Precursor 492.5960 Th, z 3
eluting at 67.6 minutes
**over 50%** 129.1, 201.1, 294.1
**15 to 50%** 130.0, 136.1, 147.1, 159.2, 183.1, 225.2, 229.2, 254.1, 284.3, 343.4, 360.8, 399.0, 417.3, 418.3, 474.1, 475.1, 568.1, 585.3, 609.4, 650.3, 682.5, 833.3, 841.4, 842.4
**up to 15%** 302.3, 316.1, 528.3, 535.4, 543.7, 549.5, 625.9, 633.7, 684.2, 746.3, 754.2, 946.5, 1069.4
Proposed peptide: LDISTISHSIDFK [0.99]
PTMs: none
Elemental formula: C66H106N16O22
Theoretical neutral mass: 1474.7668 Da
Explained intensity: 47%
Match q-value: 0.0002
Source protein: Poly(ADP-ribose) polymerase family member 9 L homeolog isoform X1 (parp9.L, A0A1L8EV64)
Taxon: Xenopus laevis
Assignments:
147.1	y(1) +K
294.1	y(2) +F
609.4	y(5) +SID
746.3	y(6) +H
833.3	y(7) +S
417.3	y(7)++
946.5	y(8) +I
474.1	y(8)++
316.1	y(8)+++
568.1	y(10)++ +ST
229.2	b(2) +LD
129.1	y(1)-H2O
201.1	a(2)

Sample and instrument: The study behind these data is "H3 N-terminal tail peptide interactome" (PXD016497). Sample origin: Xenopus laevis. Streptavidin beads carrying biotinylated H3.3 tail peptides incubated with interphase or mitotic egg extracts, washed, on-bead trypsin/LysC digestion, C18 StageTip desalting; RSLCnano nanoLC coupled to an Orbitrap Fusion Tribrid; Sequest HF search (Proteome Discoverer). Conditions of this sample: material: egg extract; extract: biotinylated H3.3 N-terminal tail peptide pull-down, streptavidin beads. Digested with trypsin. Dissociation method: HCD. Low-resolution MS/MS; allow 0.5 m/z on fragment masses.